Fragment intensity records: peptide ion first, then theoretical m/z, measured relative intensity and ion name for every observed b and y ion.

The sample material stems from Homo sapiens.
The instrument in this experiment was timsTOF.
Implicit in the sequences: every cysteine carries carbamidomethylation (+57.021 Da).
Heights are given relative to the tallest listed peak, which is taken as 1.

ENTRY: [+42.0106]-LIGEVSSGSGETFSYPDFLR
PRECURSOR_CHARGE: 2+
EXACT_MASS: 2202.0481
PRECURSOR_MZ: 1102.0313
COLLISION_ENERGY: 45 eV
ion at 435.2714, 0.440 [y3] | ion at 455.2500, 0.390 [b4] | ion at 550.2984, 0.182 [y4]
ion at 554.3184, 0.749 [b5] | ion at 647.3511, 1.000 [y5] | ion at 728.3825, 0.403 [b7]
ion at 785.4039, 0.447 [b8] | ion at 872.4360, 0.308 [b9] | ion at 897.4465, 0.635 [y7]
ion at 929.4575, 0.786 [b10] | ion at 1044.5149, 0.509 [y8] | ion at 1145.5626, 0.478 [y9]
ion at 1159.5477, 0.421 [b12] | ion at 1331.6266, 0.403 [y11] | ion at 1393.6482, 0.403 [b14]

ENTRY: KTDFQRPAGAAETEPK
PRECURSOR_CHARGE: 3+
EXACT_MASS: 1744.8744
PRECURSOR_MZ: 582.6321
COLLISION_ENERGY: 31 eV
ion at 244.1656, 0.361 [y2] | ion at 373.2082, 0.217 [y3] | ion at 472.7511, 0.332 [b8^2]
ion at 474.2558, 0.437 [y4] | ion at 485.7456, 0.278 [y10^2] | ion at 536.7803, 0.368 [b10^2]
ion at 563.7962, 0.235 [y11^2] | ion at 572.2989, 0.336 [b11^2] | ion at 603.2985, 0.274 [y5]
ion at 627.8255, 0.242 [y12^2] | ion at 636.8202, 0.531 [b12^2] | ion at 674.3356, 0.195 [y6]
ion at 687.3441, 0.329 [b13^2] | ion at 701.3597, 0.336 [y13^2] | ion at 751.8654, 0.606 [b14^2]
ion at 758.8732, 1.000 [y14^2] | ion at 776.4050, 0.195 [b6] | ion at 800.3917, 0.394 [b15^2]
ion at 802.3941, 0.202 [y8] | ion at 809.3970, 0.661 [y15^2] | ion at 873.4312, 0.292 [y9]
ion at 970.4840, 0.245 [y10] | ion at 1001.5163, 0.202 [b9] | ion at 1072.5535, 0.173 [b10]
ion at 1126.5851, 0.159 [y11] | ion at 1254.6437, 0.162 [y12]

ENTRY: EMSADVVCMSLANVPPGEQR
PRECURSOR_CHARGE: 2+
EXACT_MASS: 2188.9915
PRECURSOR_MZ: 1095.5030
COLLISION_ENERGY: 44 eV
ion at 432.2201, 0.192 [y3] | ion at 586.2944, 0.354 [y5] | ion at 633.2549, 0.296 [b6]
ion at 683.3471, 1.000 [y6] | ion at 732.3232, 0.227 [b7] | ion at 892.3539, 0.185 [b8]
ion at 896.4584, 0.265 [y8] | ion at 967.4955, 0.169 [y9] | ion at 1023.3944, 0.281 [b9]
ion at 1080.5796, 0.158 [y10] | ion at 1110.4264, 0.281 [b10] | ion at 1167.6117, 0.185 [y11]
ion at 1294.5476, 0.185 [b12] | ion at 1298.6521, 0.112 [y12] | ion at 1507.6589, 0.088 [b14]